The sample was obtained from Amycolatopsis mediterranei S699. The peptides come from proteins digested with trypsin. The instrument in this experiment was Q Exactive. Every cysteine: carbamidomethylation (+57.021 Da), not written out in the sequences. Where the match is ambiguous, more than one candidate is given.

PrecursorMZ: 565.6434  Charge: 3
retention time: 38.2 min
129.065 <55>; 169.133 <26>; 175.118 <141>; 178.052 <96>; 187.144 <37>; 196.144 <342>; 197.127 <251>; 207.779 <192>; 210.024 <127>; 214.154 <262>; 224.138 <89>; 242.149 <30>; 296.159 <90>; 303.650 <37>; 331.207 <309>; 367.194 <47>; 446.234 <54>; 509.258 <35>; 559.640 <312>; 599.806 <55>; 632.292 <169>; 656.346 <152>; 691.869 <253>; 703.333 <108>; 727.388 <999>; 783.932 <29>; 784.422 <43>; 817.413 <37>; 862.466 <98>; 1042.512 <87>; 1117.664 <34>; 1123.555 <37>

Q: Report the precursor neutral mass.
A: It comes to 1693.908 Da, via (m/z − 1.00728) × 3.

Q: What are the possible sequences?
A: QIAALRPELAGEDGVR
Confidence: 99%

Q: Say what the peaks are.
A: y1 = 175.118, y3 = 331.207, y4 = 446.234, y6 = 632.292, y7 = 703.333, y10 = 1042.512, y11^2 = 599.806, y12^2 = 656.346, y13^2 = 691.869, y14^2 = 727.388, y15^2 = 783.932, b2 = 242.149, b2-H2O = 224.138, b3-NH3 = 296.159, b4-NH3 = 367.194, b8-NH3 = 862.466, a2 = 214.154, p-H2O^3 = 559.640, internal AG = 129.065

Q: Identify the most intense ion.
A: The peak at m/z 727.388 is the ion y14^2, which here means the last 14 residues (AALRPELAGEDGVR), charge 2+.